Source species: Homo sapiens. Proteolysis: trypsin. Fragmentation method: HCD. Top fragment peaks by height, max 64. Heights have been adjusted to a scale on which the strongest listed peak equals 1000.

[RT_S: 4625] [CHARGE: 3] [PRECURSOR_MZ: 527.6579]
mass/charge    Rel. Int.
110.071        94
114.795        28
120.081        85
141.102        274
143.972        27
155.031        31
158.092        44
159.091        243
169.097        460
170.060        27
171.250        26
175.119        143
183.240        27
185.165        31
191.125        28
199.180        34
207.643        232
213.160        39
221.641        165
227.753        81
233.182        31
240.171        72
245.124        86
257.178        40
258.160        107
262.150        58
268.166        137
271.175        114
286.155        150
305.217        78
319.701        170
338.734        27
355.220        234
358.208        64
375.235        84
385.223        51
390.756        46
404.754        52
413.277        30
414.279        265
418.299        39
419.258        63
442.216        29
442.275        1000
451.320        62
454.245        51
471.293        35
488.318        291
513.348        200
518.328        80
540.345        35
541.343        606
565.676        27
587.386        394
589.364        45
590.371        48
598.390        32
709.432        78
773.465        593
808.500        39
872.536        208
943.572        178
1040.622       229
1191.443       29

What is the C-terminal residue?
Arginine (R)

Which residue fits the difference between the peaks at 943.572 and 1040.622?
The gap comes to 97.050. The residue that fits is proline (P), residue mass 97.053.

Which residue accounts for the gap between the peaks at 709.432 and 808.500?
The residue matching the gap of 99.068 is valine (V), residue mass 99.068.

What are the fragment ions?
y1 +R 175.119
y2 +S 262.150
y3 +L 375.235
y4 +L 488.318
y5 +V 587.386
y6 +W 773.465
y7 +V 872.536
y8 +A 943.572
y9 +P 1040.622
b1 +(tmtpro)-H 442.275
b1++ 221.641
b2 +V 541.343
b2++ 271.175
b3++ +P 319.701
b4 +A 709.432
b4++ 355.220
b5 +V 808.500
b5++ 404.754
y1-NH3 158.092
y2-NH3 245.124
y3-NH3 358.208
y4-NH3 471.293
a1 414.279
a2 513.348
internal PA-CO 141.102
internal PA 169.097
internal VL-CO 185.165
internal VL 213.160
internal VW-CO 258.160
internal VPA 268.166
internal VW 286.155
internal VWV 385.223
internal VLLS 413.277
internal PAVW 454.245
H immonium 110.071
W immonium 159.091
cleaved tag 305.217

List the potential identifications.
{"(tmtpro)-HVPAVWVLLSR": 0.99}

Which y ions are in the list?
y1, y2, y3, y4, y5, y6, y7, y8 and y9.

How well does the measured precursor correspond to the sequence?
Taking 527.6581 as the calculated m/z, the error equals -0.3 ppm.